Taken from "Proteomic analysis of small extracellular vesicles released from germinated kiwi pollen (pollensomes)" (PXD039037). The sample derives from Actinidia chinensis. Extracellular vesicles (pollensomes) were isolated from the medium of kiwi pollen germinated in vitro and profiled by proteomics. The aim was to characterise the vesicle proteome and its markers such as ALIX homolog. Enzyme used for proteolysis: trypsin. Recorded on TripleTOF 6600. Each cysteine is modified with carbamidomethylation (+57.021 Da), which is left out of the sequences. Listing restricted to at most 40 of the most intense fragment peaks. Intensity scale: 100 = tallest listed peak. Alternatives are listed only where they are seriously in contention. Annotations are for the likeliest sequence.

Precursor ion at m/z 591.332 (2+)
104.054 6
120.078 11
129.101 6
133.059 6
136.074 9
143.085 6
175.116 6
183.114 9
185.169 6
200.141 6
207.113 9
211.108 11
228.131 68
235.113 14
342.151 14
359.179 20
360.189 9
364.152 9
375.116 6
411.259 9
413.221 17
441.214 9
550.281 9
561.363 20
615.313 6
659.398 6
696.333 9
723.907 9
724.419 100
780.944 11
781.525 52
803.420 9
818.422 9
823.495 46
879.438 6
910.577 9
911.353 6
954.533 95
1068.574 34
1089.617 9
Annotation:
  561.363 y5
  724.419 y6 +Y
  823.495 y7 +V
  954.533 y8 +M
  1068.574 y9 +N
  228.131 b2 +LN
  359.179 b3 +M
  129.101 y1-18
  211.108 b2-17
  342.151 b3-17
  441.214 b4-17
  818.422 b7-17
  200.141 a2
  104.054 imm M
  136.074 imm Y
Suggested sequence: LNMVYTLLSK [99%]
Chemical formula: C54H92N12O15S | Monoisotopic mass: 1180.6526 Da | Backbone bonds with an ion: 5 of 9 | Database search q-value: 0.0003 | Measured neutral mass: 1180.649 Da | Order taken from the database: T6-K10